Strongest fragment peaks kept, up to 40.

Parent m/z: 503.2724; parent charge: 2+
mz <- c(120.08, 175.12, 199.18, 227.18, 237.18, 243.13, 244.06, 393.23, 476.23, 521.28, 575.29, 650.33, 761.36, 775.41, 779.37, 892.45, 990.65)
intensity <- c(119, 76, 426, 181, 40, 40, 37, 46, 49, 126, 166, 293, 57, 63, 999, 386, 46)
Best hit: ILEEQFAR 0.99
Mods: none
Chemical formula: C45H72N12O14
Mass error: +1.1 ppm
Intensity explained: 87%
Backbone bonds with an ion: 6 of 7
From protein: Isocitrate/isopropylmalate dehydrogenase family protein (CPZ25_000985, A0A4P9C3U4)
Residues: 19-26
Species: Eubacterium maltosivorans
Annotated peaks: imm. F 120.08, y1 175.12, a2 199.18, b2 227.18, int(LE) 243.13, y3 393.23, y4 521.28, y5 650.33, y6-H2O 761.36, y6 779.37, y7 892.45

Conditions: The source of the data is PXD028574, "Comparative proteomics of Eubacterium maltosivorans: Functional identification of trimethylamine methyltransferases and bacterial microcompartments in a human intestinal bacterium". The biological source of the sample is Eubacterium maltosivorans. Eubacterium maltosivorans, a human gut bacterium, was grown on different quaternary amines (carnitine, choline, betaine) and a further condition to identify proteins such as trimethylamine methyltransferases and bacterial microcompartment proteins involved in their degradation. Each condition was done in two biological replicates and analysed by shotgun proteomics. The protease here was trypsin. Instrument used: Orbitrap Exploris 480. Fragmentation used: HCD.